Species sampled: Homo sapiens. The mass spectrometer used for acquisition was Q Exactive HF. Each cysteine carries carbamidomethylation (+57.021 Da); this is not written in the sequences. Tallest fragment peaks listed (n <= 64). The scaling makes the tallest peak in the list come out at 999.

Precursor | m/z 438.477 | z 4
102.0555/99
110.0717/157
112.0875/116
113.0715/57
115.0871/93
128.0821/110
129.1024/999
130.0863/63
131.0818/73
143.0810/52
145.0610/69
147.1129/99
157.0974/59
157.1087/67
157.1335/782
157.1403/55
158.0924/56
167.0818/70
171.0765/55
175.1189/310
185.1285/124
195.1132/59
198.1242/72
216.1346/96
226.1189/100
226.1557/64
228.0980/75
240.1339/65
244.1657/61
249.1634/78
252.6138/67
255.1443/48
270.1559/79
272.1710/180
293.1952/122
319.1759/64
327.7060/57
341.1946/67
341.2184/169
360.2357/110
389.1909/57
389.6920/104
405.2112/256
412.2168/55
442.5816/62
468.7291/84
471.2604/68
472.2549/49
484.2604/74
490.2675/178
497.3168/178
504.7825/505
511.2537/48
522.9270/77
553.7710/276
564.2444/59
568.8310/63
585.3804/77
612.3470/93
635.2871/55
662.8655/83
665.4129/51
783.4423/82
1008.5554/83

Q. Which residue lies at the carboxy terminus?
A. Arginine (R)

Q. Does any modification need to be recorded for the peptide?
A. Yes, specifically phosphorylation on S11.

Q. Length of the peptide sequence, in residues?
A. Residues: 16.

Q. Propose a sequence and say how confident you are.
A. AIGSTSKPQES[Phospho]PKGKR [0.99]

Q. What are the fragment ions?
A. 102.06 -> Imm-E | 112.09 -> Imm-R-NH3 | 157.11 -> y(1)-H2O | 157.13 -> a(2) | 158.09 -> y(1)-NH3 | 175.12 -> y(1) | 185.13 -> b(2) | 293.20 -> y(5)^2 | 327.71 -> y(6)-H3PO4^2 | 360.24 -> y(3) | 412.22 -> y(10)^3 | 504.78 -> y(9)-H3PO4^2 | 522.93 -> y(14)^3 | 553.77 -> y(9)^2 | 568.83 -> y(10)-H3PO4^2 | 585.38 -> y(5) | 612.35 -> y(11)-H3PO4^2 | 662.87 -> y(12)-H3PO4^2 | 783.44 -> y(7)-H3PO4 | 1008.56 -> y(9)-H3PO4